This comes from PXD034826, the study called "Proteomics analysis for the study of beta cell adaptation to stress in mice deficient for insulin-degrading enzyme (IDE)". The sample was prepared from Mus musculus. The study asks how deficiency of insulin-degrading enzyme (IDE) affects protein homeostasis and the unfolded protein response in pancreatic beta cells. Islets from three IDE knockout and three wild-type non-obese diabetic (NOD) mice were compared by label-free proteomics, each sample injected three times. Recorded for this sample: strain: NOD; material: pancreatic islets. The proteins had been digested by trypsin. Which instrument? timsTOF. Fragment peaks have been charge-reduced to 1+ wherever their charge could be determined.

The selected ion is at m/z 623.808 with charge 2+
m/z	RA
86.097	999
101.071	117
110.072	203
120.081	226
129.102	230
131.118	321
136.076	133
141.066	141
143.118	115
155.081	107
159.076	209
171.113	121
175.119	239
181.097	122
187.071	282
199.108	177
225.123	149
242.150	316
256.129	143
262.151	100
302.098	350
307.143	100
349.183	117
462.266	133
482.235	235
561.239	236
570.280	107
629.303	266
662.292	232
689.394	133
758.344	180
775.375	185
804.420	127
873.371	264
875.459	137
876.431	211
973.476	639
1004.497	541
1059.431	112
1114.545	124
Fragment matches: 175.119 is y1 +R | 561.239 is y4 +PEC(+57.02) | 662.292 is y5 +T | 775.375 is y6 +I | 876.431 is y7 +T | 973.476 is y8 +P | 758.344 is y6-NH3 | 256.129 is b3-H2O | 86.097 is immonium L/I
Match: SSVPTITPEC(+57.02)R, probability 99%
Modified residues: carbamidomethylation on C10
Calculated monoisotopic mass: 1245.6023 Da
Explained intensity: 35%
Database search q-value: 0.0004
Protein match: Secretogranin-1 (Chgb, P16014)
Protein positions: 48-58
Species: Mus musculus
Measured neutral mass: 1245.601 Da
Residues the ladder does not order: S1-V3, P8-C10